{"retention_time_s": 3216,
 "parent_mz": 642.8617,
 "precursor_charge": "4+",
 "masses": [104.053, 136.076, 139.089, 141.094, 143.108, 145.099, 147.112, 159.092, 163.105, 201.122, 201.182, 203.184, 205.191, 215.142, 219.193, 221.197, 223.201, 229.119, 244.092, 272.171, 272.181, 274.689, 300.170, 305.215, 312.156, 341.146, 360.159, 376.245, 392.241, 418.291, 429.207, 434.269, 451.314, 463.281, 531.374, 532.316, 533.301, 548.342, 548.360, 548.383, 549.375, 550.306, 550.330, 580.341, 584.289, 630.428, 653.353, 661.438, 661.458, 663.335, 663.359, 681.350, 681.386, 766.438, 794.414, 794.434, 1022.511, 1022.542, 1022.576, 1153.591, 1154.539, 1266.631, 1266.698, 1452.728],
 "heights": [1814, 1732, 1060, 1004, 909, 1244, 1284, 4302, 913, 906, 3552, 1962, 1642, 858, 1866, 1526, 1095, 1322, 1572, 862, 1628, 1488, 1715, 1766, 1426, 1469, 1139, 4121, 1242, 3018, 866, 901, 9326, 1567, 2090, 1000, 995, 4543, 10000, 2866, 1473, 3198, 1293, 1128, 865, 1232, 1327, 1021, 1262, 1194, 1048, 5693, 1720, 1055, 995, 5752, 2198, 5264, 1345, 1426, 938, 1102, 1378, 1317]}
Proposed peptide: (itraq8)-SASMLLDMIWLENVLPK(itraq8)
Estimated confidence: 0.99
Cleavages seen: 12 of 16
Peaks accounted for:
104.053,immonium M
159.092,immonium W
244.092,int(EN)
274.689,y2^2+
300.170,int(IW)
360.159,int(LDM)
392.241,b1
429.207,int(WLE)
451.314,y1
463.281,b2
548.360,y2
550.306,b3
550.330,y7-NH3^2+
653.353,a4
661.458,y3
663.335,b4-H2O
681.350,b4
766.438,a5
794.434,b5
1022.542,b7
1153.591,b8
1266.698,b9
1452.728,b10

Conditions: Organism: Felis catus. The digesting enzyme was trypsin. Measured on TripleTOF 5600.